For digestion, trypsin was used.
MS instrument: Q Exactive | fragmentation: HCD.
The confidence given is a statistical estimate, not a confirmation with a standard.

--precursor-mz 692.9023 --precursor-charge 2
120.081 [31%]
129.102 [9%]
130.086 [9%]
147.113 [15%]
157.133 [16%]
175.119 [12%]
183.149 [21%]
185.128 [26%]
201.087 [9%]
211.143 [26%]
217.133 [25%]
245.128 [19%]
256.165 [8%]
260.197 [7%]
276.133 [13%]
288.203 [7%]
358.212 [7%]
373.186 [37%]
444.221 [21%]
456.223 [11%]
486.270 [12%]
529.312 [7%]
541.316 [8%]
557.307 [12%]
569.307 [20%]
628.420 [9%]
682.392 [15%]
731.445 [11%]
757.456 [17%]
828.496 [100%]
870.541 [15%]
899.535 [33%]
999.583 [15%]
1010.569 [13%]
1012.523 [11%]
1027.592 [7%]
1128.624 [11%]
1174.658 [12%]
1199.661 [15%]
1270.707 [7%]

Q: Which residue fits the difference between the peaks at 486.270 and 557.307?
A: The distance between the peaks is 71.037, which fits the residue mass of alanine (A), 71.037.

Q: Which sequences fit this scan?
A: {"LPFQAPPFNLIK": "99%"}

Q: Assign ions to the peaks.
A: 828.50 = y7, 373.19 = int(PFQ), 899.54 = y8, 120.08 = imm F, 211.14 = b2, 217.13 = int(PF-CO), 444.22 = int(PFQA), 183.15 = a2, 569.31 = int(PPFNL), 245.13 = int(PF), 682.39 = int(PPFNLI), 147.11 = y1, 276.13 = int(FQ), 1010.57 = y9-NH3, 1174.66 = y10, 486.27 = b4, 557.31 = b5, 731.45 = y6, 456.22 = int(PPFN), 1012.52 = b9, 129.10 = y1-H2O, 130.09 = y1-NH3, 1027.59 = y9, 358.21 = b3, 260.20 = y2, 529.31 = a5

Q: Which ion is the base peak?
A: Ion y7 is the peak at m/z 828.496: the last 7 residues (PPFNLIK), charge 1+.

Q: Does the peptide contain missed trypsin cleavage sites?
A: None present.

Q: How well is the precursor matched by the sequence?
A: The m/z should be 692.9030 in theory, so the error is -1.0 ppm.

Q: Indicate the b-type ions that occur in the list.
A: b2, b3, b4, b5 and b9.